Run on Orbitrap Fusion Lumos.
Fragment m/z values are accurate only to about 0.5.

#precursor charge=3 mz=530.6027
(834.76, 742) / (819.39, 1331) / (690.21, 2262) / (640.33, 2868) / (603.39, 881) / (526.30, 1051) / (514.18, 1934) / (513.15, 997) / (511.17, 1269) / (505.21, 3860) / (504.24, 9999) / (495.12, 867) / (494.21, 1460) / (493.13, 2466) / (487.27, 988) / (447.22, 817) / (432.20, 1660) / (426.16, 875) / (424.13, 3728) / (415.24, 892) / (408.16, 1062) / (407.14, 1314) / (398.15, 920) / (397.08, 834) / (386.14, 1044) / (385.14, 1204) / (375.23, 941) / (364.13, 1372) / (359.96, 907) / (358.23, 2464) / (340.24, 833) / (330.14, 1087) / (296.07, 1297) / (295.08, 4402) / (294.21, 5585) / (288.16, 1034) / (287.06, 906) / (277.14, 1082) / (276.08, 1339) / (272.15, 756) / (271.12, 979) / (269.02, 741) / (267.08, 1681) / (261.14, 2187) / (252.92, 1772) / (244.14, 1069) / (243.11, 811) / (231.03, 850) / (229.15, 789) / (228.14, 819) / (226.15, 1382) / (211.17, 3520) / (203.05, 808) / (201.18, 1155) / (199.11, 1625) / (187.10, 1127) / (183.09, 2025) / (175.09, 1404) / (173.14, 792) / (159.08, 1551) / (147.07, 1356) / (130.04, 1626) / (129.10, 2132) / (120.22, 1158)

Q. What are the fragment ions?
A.
mz,ion
147.07,y1
294.21,y2
407.14,y3
504.24,y4
603.39,y5
819.39,y7
424.13,b3
511.17,b4
129.10,y1-H2O
487.27,y4-NH3
493.13,b4-H2O
267.08,a2
505.21,y4 13C

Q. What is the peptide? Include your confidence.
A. M[Oxidation]FESFIESVPLFK
Match probability: 0.99
Alternative assignments: none found

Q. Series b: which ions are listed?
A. b3 and b4.